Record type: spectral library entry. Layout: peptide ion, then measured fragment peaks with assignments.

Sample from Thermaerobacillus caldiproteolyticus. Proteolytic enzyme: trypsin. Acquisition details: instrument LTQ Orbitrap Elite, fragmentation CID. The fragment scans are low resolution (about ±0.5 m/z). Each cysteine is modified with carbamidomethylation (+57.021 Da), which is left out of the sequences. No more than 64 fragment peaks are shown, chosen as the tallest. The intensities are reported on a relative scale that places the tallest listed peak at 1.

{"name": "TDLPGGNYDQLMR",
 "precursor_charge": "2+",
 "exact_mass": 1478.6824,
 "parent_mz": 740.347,
 "ions": [
  {"moz": 303.2, "I": 0.01},
  {"moz": 306.2, "I": 0.01},
  {"moz": 320.1, "I": 0.02},
  {"moz": 330.2, "I": 0.02, "label": "b3"},
  {"moz": 419.2, "I": 0.01},
  {"moz": 535.9, "I": 0.02},
  {"moz": 538.3, "I": 0.01},
  {"moz": 547.4, "I": 0.02, "label": "y4"},
  {"moz": 567.2, "I": 0.02},
  {"moz": 576.0, "I": 1.00, "label": "y10++"},
  {"moz": 577.1, "I": 0.06},
  {"moz": 604.4, "I": 0.01},
  {"moz": 610.4, "I": 0.01},
  {"moz": 617.5, "I": 0.03},
  {"moz": 632.6, "I": 0.22, "label": "y11++"},
  {"moz": 637.7, "I": 0.01},
  {"moz": 638.5, "I": 0.02},
  {"moz": 655.4, "I": 0.01},
  {"moz": 662.4, "I": 0.03, "label": "y5"},
  {"moz": 663.4, "I": 0.01, "label": "y5 13C"},
  {"moz": 667.3, "I": 0.02},
  {"moz": 718.2, "I": 0.01},
  {"moz": 722.7, "I": 0.04},
  {"moz": 723.5, "I": 0.02},
  {"moz": 730.8, "I": 0.02},
  {"moz": 731.6, "I": 0.11, "label": "parent-H2O++"},
  {"moz": 812.6, "I": 0.02},
  {"moz": 813.6, "I": 0.01},
  {"moz": 818.5, "I": 0.01},
  {"moz": 825.4, "I": 0.03, "label": "y6"},
  {"moz": 826.4, "I": 0.02},
  {"moz": 918.5, "I": 0.01},
  {"moz": 919.6, "I": 0.01},
  {"moz": 939.6, "I": 0.02},
  {"moz": 940.6, "I": 0.01},
  {"moz": 941.7, "I": 0.02},
  {"moz": 942.6, "I": 0.02},
  {"moz": 991.7, "I": 0.01},
  {"moz": 996.5, "I": 0.02},
  {"moz": 997.5, "I": 0.01},
  {"moz": 1033.6, "I": 0.01},
  {"moz": 1053.6, "I": 0.03, "label": "y9"},
  {"moz": 1054.6, "I": 0.03, "label": "y9 13C"},
  {"moz": 1069.7, "I": 0.02},
  {"moz": 1070.7, "I": 0.03},
  {"moz": 1150.6, "I": 0.16, "label": "y10"},
  {"moz": 1151.6, "I": 0.09, "label": "y10 13C"},
  {"moz": 1152.9, "I": 0.02},
  {"moz": 1158.7, "I": 0.03},
  {"moz": 1159.8, "I": 0.05},
  {"moz": 1160.8, "I": 0.02},
  {"moz": 1161.7, "I": 0.01},
  {"moz": 1232.9, "I": 0.01},
  {"moz": 1233.8, "I": 0.03},
  {"moz": 1305.6, "I": 0.01},
  {"moz": 1332.8, "I": 0.04},
  {"moz": 1333.7, "I": 0.01}
]}
Confidence: 0.99

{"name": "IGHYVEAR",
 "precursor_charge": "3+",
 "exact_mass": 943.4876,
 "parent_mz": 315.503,
 "ions": [
  {"moz": 136.1, "I": 0.01},
  {"moz": 179.1, "I": 0.01},
  {"moz": 195.1, "I": 0.03},
  {"moz": 235.1, "I": 0.02},
  {"moz": 246.2, "I": 0.07, "label": "y2"},
  {"moz": 263.2, "I": 0.01},
  {"moz": 271.8, "I": 0.21},
  {"moz": 285.8, "I": 0.03, "label": "b5++"},
  {"moz": 306.7, "I": 0.02},
  {"moz": 308.2, "I": 0.03, "label": "b3"},
  {"moz": 309.4, "I": 0.01},
  {"moz": 327.3, "I": 0.01},
  {"moz": 336.3, "I": 0.02},
  {"moz": 350.4, "I": 0.02},
  {"moz": 357.2, "I": 0.01},
  {"moz": 358.2, "I": 0.01},
  {"moz": 375.2, "I": 0.16, "label": "y3"},
  {"moz": 376.2, "I": 0.03, "label": "y3 13C"},
  {"moz": 380.5, "I": 0.02},
  {"moz": 398.8, "I": 0.06},
  {"moz": 407.4, "I": 0.05, "label": "y7-H2O++"},
  {"moz": 416.4, "I": 1.00, "label": "y7++"},
  {"moz": 417.5, "I": 0.01},
  {"moz": 446.3, "I": 0.01},
  {"moz": 457.2, "I": 0.03, "label": "y4-NH3"},
  {"moz": 474.3, "I": 0.03, "label": "y4"},
  {"moz": 586.3, "I": 0.02},
  {"moz": 637.4, "I": 0.03, "label": "y5"},
  {"moz": 638.4, "I": 0.01, "label": "y5 13C"}
]}
Confidence: 0.99

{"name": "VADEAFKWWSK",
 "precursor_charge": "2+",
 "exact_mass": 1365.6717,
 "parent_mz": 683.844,
 "ions": [
  {"moz": 234.1, "I": 0.13, "label": "y2"},
  {"moz": 286.1, "I": 0.13, "label": "b3"},
  {"moz": 316.1, "I": 0.13},
  {"moz": 325.1, "I": 0.08},
  {"moz": 341.0, "I": 0.58},
  {"moz": 355.1, "I": 0.20},
  {"moz": 359.1, "I": 0.09},
  {"moz": 382.2, "I": 0.08},
  {"moz": 387.2, "I": 0.11, "label": "a4"},
  {"moz": 401.2, "I": 0.10},
  {"moz": 415.3, "I": 0.10, "label": "b4"},
  {"moz": 420.2, "I": 0.22, "label": "y3"},
  {"moz": 429.1, "I": 1.00},
  {"moz": 441.3, "I": 0.09, "label": "y6++"},
  {"moz": 458.3, "I": 0.07, "label": "a5"},
  {"moz": 483.2, "I": 0.11},
  {"moz": 484.3, "I": 0.18},
  {"moz": 486.3, "I": 0.12, "label": "b5"},
  {"moz": 500.3, "I": 0.08},
  {"moz": 501.3, "I": 0.14},
  {"moz": 502.3, "I": 0.27},
  {"moz": 532.5, "I": 0.23},
  {"moz": 541.5, "I": 0.33, "label": "y8++"},
  {"moz": 569.3, "I": 0.07},
  {"moz": 571.5, "I": 0.07},
  {"moz": 577.3, "I": 0.28},
  {"moz": 588.4, "I": 0.09, "label": "y4-H2O"},
  {"moz": 590.2, "I": 0.08},
  {"moz": 598.9, "I": 0.72, "label": "y9++"},
  {"moz": 599.6, "I": 0.24},
  {"moz": 606.3, "I": 0.68, "label": "y4"},
  {"moz": 607.3, "I": 0.18, "label": "y4 13C"},
  {"moz": 625.5, "I": 0.08},
  {"moz": 627.9, "I": 0.07},
  {"moz": 632.4, "I": 0.07},
  {"moz": 633.3, "I": 0.23, "label": "b6"},
  {"moz": 634.5, "I": 0.75, "label": "y10++"},
  {"moz": 639.5, "I": 0.07},
  {"moz": 665.4, "I": 0.43},
  {"moz": 666.4, "I": 0.33},
  {"moz": 667.3, "I": 0.09},
  {"moz": 674.1, "I": 0.08},
  {"moz": 675.2, "I": 0.60, "label": "parent-H2O++"},
  {"moz": 734.4, "I": 0.37, "label": "y5"},
  {"moz": 735.4, "I": 0.11, "label": "y5 13C"},
  {"moz": 761.4, "I": 0.11, "label": "b7"},
  {"moz": 802.8, "I": 0.22},
  {"moz": 826.0, "I": 0.18},
  {"moz": 849.7, "I": 0.09},
  {"moz": 881.5, "I": 0.66, "label": "y6"},
  {"moz": 882.5, "I": 0.28, "label": "y6 13C"},
  {"moz": 918.1, "I": 0.12},
  {"moz": 947.6, "I": 0.21, "label": "b8"},
  {"moz": 948.7, "I": 0.10, "label": "b8 13C"},
  {"moz": 952.5, "I": 0.43, "label": "y7"},
  {"moz": 953.5, "I": 0.28, "label": "y7 13C"},
  {"moz": 1081.6, "I": 0.15, "label": "y8"},
  {"moz": 1082.8, "I": 0.08, "label": "y8 13C"},
  {"moz": 1133.5, "I": 0.22, "label": "b9"},
  {"moz": 1134.8, "I": 0.13},
  {"moz": 1196.6, "I": 0.25, "label": "y9"},
  {"moz": 1197.6, "I": 0.19, "label": "y9 13C"},
  {"moz": 1220.6, "I": 0.11, "label": "b10"},
  {"moz": 1221.6, "I": 0.09, "label": "b10 13C"}
]}
Confidence: 0.99

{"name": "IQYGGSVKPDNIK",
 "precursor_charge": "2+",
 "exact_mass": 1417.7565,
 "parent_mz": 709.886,
 "ions": [
  {"moz": 225.1, "I": 0.02, "label": "b2-NH3"},
  {"moz": 242.1, "I": 0.05, "label": "b2"},
  {"moz": 304.1, "I": 0.02},
  {"moz": 357.3, "I": 0.01},
  {"moz": 374.1, "I": 0.05, "label": "y3"},
  {"moz": 387.1, "I": 0.01},
  {"moz": 400.2, "I": 0.03},
  {"moz": 405.2, "I": 0.03, "label": "b3"},
  {"moz": 445.2, "I": 0.02, "label": "b4-NH3"},
  {"moz": 446.2, "I": 0.01},
  {"moz": 451.4, "I": 0.02},
  {"moz": 458.3, "I": 0.02},
  {"moz": 464.2, "I": 0.04},
  {"moz": 472.4, "I": 0.02},
  {"moz": 500.3, "I": 0.05},
  {"moz": 508.0, "I": 0.02, "label": "y10++"},
  {"moz": 519.3, "I": 0.03, "label": "b5"},
  {"moz": 536.4, "I": 0.04},
  {"moz": 557.2, "I": 0.02},
  {"moz": 564.2, "I": 0.03},
  {"moz": 568.3, "I": 0.02, "label": "y5-H2O"},
  {"moz": 569.4, "I": 0.01},
  {"moz": 580.5, "I": 0.02},
  {"moz": 581.4, "I": 0.02},
  {"moz": 586.3, "I": 0.17, "label": "y5"},
  {"moz": 587.3, "I": 0.04, "label": "y5 13C"},
  {"moz": 589.5, "I": 0.29, "label": "y11++"},
  {"moz": 619.6, "I": 0.02},
  {"moz": 627.4, "I": 0.01},
  {"moz": 628.4, "I": 0.01},
  {"moz": 636.1, "I": 0.02},
  {"moz": 645.0, "I": 0.12},
  {"moz": 646.4, "I": 1.00},
  {"moz": 647.2, "I": 0.04},
  {"moz": 653.5, "I": 0.09, "label": "y12++"},
  {"moz": 659.1, "I": 0.02},
  {"moz": 675.5, "I": 0.03},
  {"moz": 687.4, "I": 0.05, "label": "b7-H2O"},
  {"moz": 688.3, "I": 0.02},
  {"moz": 692.4, "I": 0.17},
  {"moz": 693.3, "I": 0.02},
  {"moz": 701.2, "I": 0.05},
  {"moz": 702.3, "I": 0.01},
  {"moz": 714.6, "I": 0.02},
  {"moz": 804.4, "I": 0.01},
  {"moz": 813.5, "I": 0.04, "label": "y7"},
  {"moz": 814.5, "I": 0.01, "label": "y7 13C"},
  {"moz": 833.4, "I": 0.03, "label": "b8"},
  {"moz": 900.5, "I": 0.03, "label": "y8"},
  {"moz": 901.5, "I": 0.01, "label": "y8 13C"},
  {"moz": 957.6, "I": 0.04, "label": "y9"},
  {"moz": 997.5, "I": 0.02},
  {"moz": 1014.5, "I": 0.12, "label": "y10"},
  {"moz": 1015.6, "I": 0.08, "label": "y10 13C"},
  {"moz": 1031.5, "I": 0.02},
  {"moz": 1045.5, "I": 0.08, "label": "b10"},
  {"moz": 1046.7, "I": 0.03, "label": "b10 13C"},
  {"moz": 1159.6, "I": 0.05},
  {"moz": 1160.6, "I": 0.03},
  {"moz": 1177.7, "I": 0.23, "label": "y11"},
  {"moz": 1178.7, "I": 0.17, "label": "y11 13C"},
  {"moz": 1179.7, "I": 0.02},
  {"moz": 1272.7, "I": 0.05, "label": "b12"},
  {"moz": 1273.6, "I": 0.03, "label": "b12 13C"}
]}
Confidence: 0.99